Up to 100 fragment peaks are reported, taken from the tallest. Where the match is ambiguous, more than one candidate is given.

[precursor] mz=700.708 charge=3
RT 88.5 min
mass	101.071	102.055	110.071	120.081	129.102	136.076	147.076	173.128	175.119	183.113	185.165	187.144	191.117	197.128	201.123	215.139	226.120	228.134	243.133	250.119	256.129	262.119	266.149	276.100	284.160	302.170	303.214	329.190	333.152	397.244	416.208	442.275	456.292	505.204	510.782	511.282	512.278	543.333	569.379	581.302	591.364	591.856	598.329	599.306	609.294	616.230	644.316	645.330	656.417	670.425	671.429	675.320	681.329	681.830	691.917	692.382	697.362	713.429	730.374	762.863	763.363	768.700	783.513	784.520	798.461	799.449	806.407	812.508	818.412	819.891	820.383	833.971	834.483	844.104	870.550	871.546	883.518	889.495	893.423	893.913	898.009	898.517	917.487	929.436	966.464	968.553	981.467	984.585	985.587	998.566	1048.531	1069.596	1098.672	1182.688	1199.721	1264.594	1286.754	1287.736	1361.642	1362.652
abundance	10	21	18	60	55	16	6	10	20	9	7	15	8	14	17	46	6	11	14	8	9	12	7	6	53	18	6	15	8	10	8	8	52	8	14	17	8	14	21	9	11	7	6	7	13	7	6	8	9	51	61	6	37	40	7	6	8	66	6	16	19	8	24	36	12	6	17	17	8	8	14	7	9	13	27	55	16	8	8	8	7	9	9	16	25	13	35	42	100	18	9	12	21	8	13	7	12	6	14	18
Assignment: SAM(ox)QAGIDKLADAVGLTLGPR, probability 99%
Mods: oxidation on M3
Chemical formula: C89H154N26O30S
Monoisotopic mass: 2099.1045 Da
Intensity explained: 16%
Backbone bonds with an ion: 15 of 20
Observed mass: 2099.102 Da
Order not fixed by the main ion series: S1-M3, G6-I7, D8-K9, G19-P20
Ion assignments: immonium Q at 101.071, y(1) at 175.119, y(3) at 329.190, y(4) at 442.275, b(5) at 505.204, y(5) at 543.333, y(12)²⁺ at 591.856, b(12)²⁺ at 609.294, y(6) at 656.417, b(7) at 675.320, y(7) at 713.429, y(16)²⁺ at 798.461, y(8) at 812.508, y(17)²⁺ at 833.971, y(9) at 883.518, y(18)-NH3²⁺ at 889.495, y(18)²⁺ at 898.009, y(18)²⁺ M+1 at 898.517, y(10) at 998.566, y(11) at 1069.596, y(12) at 1182.688
Likely interfering peptide: ISTLNSLTLPALR (2+, m/z 699.92): b(2) at 201.123, b(3) at 302.170, y(4) at 456.292, y(5) at 569.379, y(6) at 670.425, y(7) at 783.513, y(9) at 984.585

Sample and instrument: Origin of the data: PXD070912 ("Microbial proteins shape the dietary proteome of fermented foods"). The sample was digested using trypsin. Acquisition: HCD on Orbitrap Exploris 480.